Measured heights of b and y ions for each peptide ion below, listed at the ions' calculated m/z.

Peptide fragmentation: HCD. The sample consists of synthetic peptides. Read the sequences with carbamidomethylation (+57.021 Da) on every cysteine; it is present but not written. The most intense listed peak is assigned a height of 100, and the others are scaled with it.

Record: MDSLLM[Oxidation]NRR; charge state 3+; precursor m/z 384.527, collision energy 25
{175.119, 7.8} = y1
{247.075, 7.6} = b2
{296.653, 0.7} = y4++
{334.107, 1.8} = b3
{353.195, 7.3} = y5++
{409.737, 5.3} = y6++
{453.253, 57.4} = y7++
{510.766, 100.0} = y8++

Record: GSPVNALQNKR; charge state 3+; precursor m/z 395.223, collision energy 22
{145.061, 12.2} = b2
{175.119, 1.4} = y1
{303.214, 0.5} = y2
{329.703, 1.4} = y5++
{365.222, 1.3} = y6++
{417.257, 2.3} = y3
{422.243, 17.0} = y7++
{471.778, 14.4} = y8++
{520.304, 100.0} = y9++
{545.315, 4.0} = y4
{658.399, 2.5} = y5
{729.437, 1.2} = y6
{843.480, 5.5} = y7
{942.548, 0.3} = y8

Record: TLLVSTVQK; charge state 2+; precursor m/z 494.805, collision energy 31
{147.113, 28.3} = y1
{215.139, 76.4} = b2
{275.171, 10.9} = y2
{328.223, 20.0} = b3
{331.198, 2.1} = y6++
{374.240, 7.1} = y3
{387.740, 3.7} = y7++
{475.287, 6.9} = y4
{562.320, 49.7} = y5
{661.388, 59.2} = y6
{774.472, 100.0} = y7

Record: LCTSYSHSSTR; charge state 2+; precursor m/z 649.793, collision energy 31
{175.119, 4.2} = y1
{274.122, 36.5} = b2
{276.167, 1.7} = y2
{294.148, 1.6} = y5++
{337.664, 2.4} = y6++
{363.199, 6.1} = y3
{375.170, 3.9} = b3
{419.196, 3.2} = y7++
{450.231, 17.4} = y4
{462.202, 1.4} = b4
{462.712, 8.1} = y8++
{513.236, 19.6} = y9++
{587.290, 18.5} = y5
{593.251, 52.3} = y10++
{674.322, 42.2} = y6
{837.385, 28.4} = y7
{924.417, 48.2} = y8
{936.388, 1.5} = b8
{1025.465, 100.0} = y9
{1185.495, 7.4} = y10

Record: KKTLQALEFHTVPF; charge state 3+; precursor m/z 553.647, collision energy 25
{129.102, 1.6} = b2++
{166.086, 3.8} = y1
{257.197, 0.9} = b2
{263.139, 100.0} = y2
{300.197, 0.5} = b5++
{335.716, 1.6} = b6++
{358.245, 0.2} = b3
{362.207, 0.9} = y3
{392.258, 2.6} = b7++
{438.716, 0.2} = y7++
{456.779, 1.3} = b8++
{471.329, 0.5} = b4
{495.258, 0.3} = y8++
{530.313, 0.2} = b9++
{598.843, 3.4} = b10++
{600.314, 0.3} = y5
{649.367, 12.4} = b11++
{670.425, 1.7} = b6
{698.901, 44.5} = b12++
{765.919, 0.1} = y13++
{783.509, 0.5} = b7
{876.425, 1.3} = y7
{912.551, 0.4} = b8
{989.509, 0.5} = y8
{1059.620, 0.4} = b9
{1060.546, 0.6} = y9
{1196.679, 0.1} = b10

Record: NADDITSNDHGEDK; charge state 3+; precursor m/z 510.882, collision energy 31
{147.113, 28.0} = y1
{186.087, 36.7} = b2
{262.140, 21.7} = y2
{293.135, 2.5} = y5++
{407.670, 8.3} = y7++
{416.141, 3.2} = b4
{448.204, 17.4} = y4
{451.186, 35.1} = y8++
{501.710, 100.0} = y9++
{558.252, 28.1} = y10++
{585.263, 23.0} = y5
{615.765, 25.2} = y11++
{673.279, 51.0} = y12++
{700.290, 14.3} = y6
{708.797, 14.8} = y13++
{814.333, 19.9} = y7
{901.365, 54.5} = y8
{1002.412, 74.5} = y9

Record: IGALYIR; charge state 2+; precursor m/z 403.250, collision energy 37
{171.113, 48.4} = b2
{175.119, 55.6} = y1
{242.150, 60.6} = b3
{282.679, 0.4} = y4++
{288.203, 13.3} = y2
{355.234, 1.1} = b4
{451.266, 29.9} = y3
{518.297, 1.5} = b5
{564.350, 18.3} = y4
{635.388, 21.1} = y5
{692.409, 100.0} = y6

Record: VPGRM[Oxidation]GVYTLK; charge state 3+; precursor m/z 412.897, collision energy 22
{147.113, 1.8} = y1
{197.128, 1.4} = b2
{260.197, 0.5} = y2
{262.658, 0.1} = y4++
{279.147, 0.1} = b5++
{307.658, 0.7} = b6++
{357.192, 0.9} = b7++
{361.245, 0.5} = y3
{438.723, 0.1} = b8++
{492.271, 0.2} = y8++
{520.781, 16.3} = y9++
{524.308, 1.8} = y4
{545.789, 0.4} = b10++
{569.308, 100.0} = y10++
{614.308, 0.4} = b6
{680.398, 0.2} = y6
{713.376, 0.2} = b7
{977.487, 0.1} = b9